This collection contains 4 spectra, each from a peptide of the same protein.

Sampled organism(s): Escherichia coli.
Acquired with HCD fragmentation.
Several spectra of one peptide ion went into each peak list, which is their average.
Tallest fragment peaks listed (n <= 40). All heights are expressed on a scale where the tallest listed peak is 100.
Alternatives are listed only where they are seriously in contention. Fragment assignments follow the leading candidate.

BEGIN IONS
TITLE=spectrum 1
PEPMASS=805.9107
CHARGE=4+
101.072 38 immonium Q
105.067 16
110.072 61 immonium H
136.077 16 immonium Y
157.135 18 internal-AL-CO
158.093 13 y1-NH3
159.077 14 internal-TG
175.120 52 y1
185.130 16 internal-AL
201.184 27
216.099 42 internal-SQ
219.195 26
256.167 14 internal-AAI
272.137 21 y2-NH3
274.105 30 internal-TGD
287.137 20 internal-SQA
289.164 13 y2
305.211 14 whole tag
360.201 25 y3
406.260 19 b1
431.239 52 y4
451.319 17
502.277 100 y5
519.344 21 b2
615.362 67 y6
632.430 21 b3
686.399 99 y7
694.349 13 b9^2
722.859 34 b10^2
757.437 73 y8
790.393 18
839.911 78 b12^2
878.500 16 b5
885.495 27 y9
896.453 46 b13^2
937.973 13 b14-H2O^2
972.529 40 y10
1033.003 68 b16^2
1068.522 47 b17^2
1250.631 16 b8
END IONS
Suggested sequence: [+304.2054]-TLLMDEQDHGYALTGDALSQAAIAAANR
Match confidence: almost certain

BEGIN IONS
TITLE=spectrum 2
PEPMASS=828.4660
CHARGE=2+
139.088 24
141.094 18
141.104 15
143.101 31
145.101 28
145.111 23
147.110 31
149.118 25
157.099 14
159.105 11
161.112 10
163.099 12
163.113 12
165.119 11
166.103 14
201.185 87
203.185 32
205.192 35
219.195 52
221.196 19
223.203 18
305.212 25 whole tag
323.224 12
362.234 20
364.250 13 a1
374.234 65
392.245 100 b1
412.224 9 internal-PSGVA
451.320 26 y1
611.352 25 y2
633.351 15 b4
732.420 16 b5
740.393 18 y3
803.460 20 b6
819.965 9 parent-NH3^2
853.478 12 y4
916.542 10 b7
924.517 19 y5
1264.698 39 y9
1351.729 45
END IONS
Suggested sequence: [+304.2054]-SPSGVALEC[+57.0215]K[+304.2054]
Match confidence: almost certain

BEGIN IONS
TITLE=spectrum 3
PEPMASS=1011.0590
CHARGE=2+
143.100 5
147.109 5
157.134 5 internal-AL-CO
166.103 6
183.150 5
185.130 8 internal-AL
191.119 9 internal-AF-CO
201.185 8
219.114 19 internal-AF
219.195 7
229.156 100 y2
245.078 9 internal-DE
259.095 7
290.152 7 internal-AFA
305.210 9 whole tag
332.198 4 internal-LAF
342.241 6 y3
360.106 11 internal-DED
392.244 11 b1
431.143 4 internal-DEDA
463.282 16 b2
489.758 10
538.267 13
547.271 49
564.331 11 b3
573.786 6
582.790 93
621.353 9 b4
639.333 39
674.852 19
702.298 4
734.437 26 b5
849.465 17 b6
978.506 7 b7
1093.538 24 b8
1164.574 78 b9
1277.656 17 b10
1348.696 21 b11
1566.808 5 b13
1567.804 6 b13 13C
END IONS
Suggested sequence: [+304.2054]-SATGLDEDALAFALLPL
Match confidence: almost certain

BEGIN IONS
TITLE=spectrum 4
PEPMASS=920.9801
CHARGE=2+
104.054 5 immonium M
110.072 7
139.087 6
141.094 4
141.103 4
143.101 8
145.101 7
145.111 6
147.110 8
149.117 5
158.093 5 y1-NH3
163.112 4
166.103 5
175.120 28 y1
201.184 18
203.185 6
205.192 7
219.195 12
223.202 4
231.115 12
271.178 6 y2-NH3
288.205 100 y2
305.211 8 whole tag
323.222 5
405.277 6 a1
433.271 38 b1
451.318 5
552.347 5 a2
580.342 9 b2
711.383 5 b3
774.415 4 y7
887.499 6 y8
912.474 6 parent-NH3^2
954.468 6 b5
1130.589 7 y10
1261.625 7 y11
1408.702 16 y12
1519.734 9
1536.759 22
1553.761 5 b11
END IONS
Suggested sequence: [+304.2054]-QFMNELNSGLDLR
Match confidence: almost certain

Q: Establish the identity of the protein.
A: Cytidine deaminase (cdd, P0ABF6).

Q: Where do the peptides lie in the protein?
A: SATGLDEDALAFALLPL (43-59), QFMNELNSGLDLR (134-146), TLLMDEQDHGYALTGDALSQAAIAAANR (174-201), SPSGVALECK (209-218).

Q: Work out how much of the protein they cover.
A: The coverage comes to 68 of 294 residues, or 23%.